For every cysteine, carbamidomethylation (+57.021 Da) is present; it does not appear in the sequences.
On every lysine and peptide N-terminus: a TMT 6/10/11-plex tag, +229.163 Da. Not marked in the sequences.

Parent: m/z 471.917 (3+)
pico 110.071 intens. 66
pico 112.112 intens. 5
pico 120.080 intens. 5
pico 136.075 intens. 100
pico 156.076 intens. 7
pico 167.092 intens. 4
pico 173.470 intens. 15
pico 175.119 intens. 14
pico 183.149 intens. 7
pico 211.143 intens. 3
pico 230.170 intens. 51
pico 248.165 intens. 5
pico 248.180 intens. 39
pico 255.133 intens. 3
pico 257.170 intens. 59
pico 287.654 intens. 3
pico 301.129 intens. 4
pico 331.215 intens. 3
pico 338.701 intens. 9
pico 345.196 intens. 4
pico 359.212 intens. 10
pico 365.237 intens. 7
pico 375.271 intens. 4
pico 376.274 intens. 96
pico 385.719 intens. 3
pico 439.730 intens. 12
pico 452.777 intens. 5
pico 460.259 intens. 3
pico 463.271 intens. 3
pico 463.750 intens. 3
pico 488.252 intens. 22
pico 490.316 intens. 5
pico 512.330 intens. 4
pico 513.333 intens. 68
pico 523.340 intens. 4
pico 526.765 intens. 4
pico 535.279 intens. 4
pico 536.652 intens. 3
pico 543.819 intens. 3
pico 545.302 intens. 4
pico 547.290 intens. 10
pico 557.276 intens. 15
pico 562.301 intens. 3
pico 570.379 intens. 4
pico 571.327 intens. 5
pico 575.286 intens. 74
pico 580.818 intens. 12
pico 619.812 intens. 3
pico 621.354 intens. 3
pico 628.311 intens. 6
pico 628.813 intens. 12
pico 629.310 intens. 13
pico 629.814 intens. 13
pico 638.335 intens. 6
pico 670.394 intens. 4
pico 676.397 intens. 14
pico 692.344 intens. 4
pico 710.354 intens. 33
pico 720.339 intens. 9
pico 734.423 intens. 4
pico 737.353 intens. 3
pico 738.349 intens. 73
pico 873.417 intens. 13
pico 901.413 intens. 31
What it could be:
1. EESYYHK (prob. 99%)
Molecular formula: C59[13C]8H98N12[15N]2O19
Calculated mass: 1412.7342 Da
Share of listed intensity explained: 74%
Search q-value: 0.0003
From protein: Tubulin-specific chaperone A (CTHT_0054210, G0SBN5)
Protein positions: 20-26
Organism: Chaetomium thermophilum
Order taken from the database: none
Fragment assignments:
- y1, 376.274
- y2, 513.333
- y2++, 257.170
- y3, 676.397
- y3++, 338.701
- y5++, 463.750
- b1, 359.212
- b2, 488.252
- b3, 575.286
- b4, 738.349
- b5, 901.413
- b3-H2O, 557.276
- b4-H2O, 720.339
- a1, 331.215
- a2, 460.259
- a3, 547.290
- a4, 710.354
- a5, 873.417
- internal-YH, 301.129
- immonium H, 110.071
- immonium Y, 136.075
- cleaved tag, 230.170

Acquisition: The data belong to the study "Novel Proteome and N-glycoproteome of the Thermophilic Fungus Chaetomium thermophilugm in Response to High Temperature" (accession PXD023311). The sample originates from Thermochaetoides thermophila. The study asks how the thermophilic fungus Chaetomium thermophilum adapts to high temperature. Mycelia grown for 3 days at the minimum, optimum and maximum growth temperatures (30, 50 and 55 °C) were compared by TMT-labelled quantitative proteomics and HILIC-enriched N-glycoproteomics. Experimental condition: strain: CGMCC 3.17990; material: mycelium; medium: CCM medium; time: 3 days growth; temperature: 30, 50 and 55 °C mixed in one TMT set; fraction: 8. Proteins were digested with trypsin. The peptide ions were fragmented by HCD; the mass spectrometer was Q Exactive Plus.